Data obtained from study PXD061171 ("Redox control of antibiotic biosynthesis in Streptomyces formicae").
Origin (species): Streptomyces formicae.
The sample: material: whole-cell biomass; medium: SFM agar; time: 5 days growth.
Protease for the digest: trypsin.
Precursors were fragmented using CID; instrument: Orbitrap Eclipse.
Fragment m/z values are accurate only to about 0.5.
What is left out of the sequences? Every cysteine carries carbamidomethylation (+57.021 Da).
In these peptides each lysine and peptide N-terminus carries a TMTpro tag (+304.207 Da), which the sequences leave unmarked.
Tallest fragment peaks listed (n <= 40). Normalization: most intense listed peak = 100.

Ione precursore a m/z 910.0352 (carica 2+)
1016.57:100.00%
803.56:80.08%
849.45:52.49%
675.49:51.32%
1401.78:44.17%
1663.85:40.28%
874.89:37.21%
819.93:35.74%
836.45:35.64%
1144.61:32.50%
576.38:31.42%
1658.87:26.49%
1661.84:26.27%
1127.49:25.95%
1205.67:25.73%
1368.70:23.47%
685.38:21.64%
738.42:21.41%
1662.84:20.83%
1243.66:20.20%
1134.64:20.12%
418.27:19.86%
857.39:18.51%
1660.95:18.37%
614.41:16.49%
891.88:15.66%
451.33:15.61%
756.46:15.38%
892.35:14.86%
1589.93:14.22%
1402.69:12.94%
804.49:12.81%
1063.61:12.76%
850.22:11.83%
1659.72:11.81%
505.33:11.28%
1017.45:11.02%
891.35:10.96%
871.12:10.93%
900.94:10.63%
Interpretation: ISAVQPYAAYK (0.99)
Formula: C73[13C]14H137N15[15N]4O22
Precursor error: +1.2 ppm
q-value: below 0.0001
Source protein: Secreted protein (KY5_7878, A0A291QN11)
Position in protein: 134-144
Precursor neutral mass: 1818.056 Da
Residues the ladder does not order: P6-Y7
Fragment annotation: 418.27 b1 | 451.33 y1 | 505.33 b2 | 576.38 b3 | 614.41 y2 | 675.49 b4 | 685.38 y3 | 738.42 y4-H2O | 756.46 y4 | 803.56 b5 | 804.49 b5 M+1 | 900.94 parent-H2O++ | 1016.57 y6 | 1017.45 y6 M+1 | 1063.61 b7 | 1134.64 b8 | 1144.61 y7 | 1205.67 b9 | 1243.66 y8 | 1368.70 b10 | 1401.78 y10 | 1402.69 y10 M+1